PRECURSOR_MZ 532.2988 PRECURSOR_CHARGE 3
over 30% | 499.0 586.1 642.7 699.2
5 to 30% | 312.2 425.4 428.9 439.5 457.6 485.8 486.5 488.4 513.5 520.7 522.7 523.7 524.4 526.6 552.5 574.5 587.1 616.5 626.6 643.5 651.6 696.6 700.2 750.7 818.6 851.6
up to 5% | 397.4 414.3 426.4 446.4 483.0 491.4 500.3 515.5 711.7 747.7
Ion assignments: y4 = 488.4; y5 = 616.5; y8^2 = 457.6; y9^2 = 485.8; y11^2 = 586.1; y12^2 = 642.7; y13^2 = 699.2; y14^2 = 747.7; y14^3 = 499.0; b3 = 312.2; b4 = 425.4; b4 isotope = 426.4
Possible sequences:
1. TPLIISGPAEKPTDR [confident]
Mods: none; Chemical formula: C70H119N19O23; Calculated monoisotopic mass: 1593.8726 Da; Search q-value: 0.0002; Precursor neutral mass: 1593.875 Da

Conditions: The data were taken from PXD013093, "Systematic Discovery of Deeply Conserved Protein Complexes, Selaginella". The sample material stems from Selaginella moellendorffii. Sample conditions: run type: fraction series; material: green tissue; extract: native protein extract, size exclusion chromatography; fraction: SEC fraction 20. enzyme=trypsin. Source instrument: Orbitrap Fusion Lumos. Low-resolution MS/MS; allow 0.5 m/z on fragment masses.